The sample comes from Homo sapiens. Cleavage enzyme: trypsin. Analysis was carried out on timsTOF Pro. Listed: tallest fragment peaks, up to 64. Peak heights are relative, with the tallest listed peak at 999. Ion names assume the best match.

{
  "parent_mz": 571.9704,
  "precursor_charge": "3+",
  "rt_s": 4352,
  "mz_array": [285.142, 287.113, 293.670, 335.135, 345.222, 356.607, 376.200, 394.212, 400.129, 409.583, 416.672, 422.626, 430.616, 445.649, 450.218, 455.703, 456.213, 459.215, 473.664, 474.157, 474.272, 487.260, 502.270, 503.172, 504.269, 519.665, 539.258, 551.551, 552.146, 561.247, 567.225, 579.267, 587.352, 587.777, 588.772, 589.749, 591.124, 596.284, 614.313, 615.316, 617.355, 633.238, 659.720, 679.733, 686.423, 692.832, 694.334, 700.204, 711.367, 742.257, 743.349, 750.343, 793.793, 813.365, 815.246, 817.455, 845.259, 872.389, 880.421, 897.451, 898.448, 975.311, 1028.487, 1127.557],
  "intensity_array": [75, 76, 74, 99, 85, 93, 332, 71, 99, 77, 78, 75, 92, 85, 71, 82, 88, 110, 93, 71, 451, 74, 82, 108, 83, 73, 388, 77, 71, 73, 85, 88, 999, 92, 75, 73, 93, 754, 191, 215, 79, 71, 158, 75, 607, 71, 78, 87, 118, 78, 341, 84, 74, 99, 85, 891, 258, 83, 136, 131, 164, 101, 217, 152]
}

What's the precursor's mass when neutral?
Subtract 1.00728 from the m/z and multiply the result by 3: 1712.889 Da.

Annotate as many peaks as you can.
345.222 [y3 +GIR] | 474.272 [y4 +E] | 587.352 [y5 +I] | 686.423 [y6 +V] | 817.455 [y7 +M] | 502.270 [y8²⁺ +W] | 614.313 [b5] | 711.367 [b6 +P] | 897.451 [b7 +W] | 1028.487 [b8 +M] | 1127.557 [b9 +V] | 694.334 [b6-NH3] | 880.421 [b7-NH3]

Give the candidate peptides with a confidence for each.
LKEDQPWMVIEGIR (99%)

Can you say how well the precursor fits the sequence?
A theoretical m/z of 571.9713 puts the error at -1.5 ppm.

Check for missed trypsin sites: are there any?
The missed-cleavage count is 1, with no cut after K2.

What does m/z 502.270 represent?
The ion y8²⁺ gives the peak at m/z 502.270; it corresponds to the last 8 residues (WMVIEGIR), charge 2+.

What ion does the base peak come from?
m/z 587.352 is due to y5, that is, the last 5 residues (IEGIR), charge 1+.